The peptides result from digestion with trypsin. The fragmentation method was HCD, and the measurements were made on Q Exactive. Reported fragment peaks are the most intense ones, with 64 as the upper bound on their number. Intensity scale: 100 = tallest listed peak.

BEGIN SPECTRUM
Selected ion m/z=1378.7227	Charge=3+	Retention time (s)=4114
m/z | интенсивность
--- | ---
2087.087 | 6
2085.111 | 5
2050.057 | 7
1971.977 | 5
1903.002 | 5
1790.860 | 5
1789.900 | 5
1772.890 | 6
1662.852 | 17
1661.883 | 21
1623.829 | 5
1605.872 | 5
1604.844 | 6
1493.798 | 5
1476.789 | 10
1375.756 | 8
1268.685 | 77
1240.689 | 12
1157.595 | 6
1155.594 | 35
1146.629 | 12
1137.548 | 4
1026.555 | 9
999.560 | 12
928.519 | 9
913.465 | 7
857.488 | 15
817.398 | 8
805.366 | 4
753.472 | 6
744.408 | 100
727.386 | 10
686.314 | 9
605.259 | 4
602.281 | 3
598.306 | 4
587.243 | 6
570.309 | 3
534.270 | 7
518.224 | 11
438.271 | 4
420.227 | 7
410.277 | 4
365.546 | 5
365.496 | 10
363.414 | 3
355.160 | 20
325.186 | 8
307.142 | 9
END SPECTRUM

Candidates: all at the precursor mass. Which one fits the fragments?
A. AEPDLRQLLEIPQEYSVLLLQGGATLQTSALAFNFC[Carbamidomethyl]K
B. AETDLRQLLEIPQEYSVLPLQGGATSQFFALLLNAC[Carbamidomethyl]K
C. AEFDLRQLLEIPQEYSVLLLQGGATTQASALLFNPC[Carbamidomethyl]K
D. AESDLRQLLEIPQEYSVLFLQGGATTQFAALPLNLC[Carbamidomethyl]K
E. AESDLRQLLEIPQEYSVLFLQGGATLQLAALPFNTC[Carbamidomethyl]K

Choose D, AESDLRQLLEIPQEYSVLFLQGGATTQFAALPLNLC[Carbamidomethyl]K.

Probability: 0.99
Fragment annotation: 307.142 = y2 | 420.227 = y3 | 534.270 = y4 | 744.408 = y6 | 857.488 = y7 | 928.519 = y8 | 999.560 = y9 | 1146.629 = y10 | 1375.756 = y12 | 1476.789 = y13 | 1604.844 = y15 | 1661.883 = y16 | 1789.900 = y17 | 1903.002 = y18 | 2050.057 = y19 | 913.465 = b8 | 1026.555 = b9 | 1155.594 = b10 | 1268.685 = b11 | 1493.798 = b13 | 1971.977 = b17 | 2085.111 = b18 | 727.386 = y6-NH3 | 1772.890 = y17-NH3 | 1240.689 = a11 | 325.186 = int PLN | 355.160 = int PQE | 438.271 = int LPLN | 518.224 = int PQEY | 605.259 = int PQEYS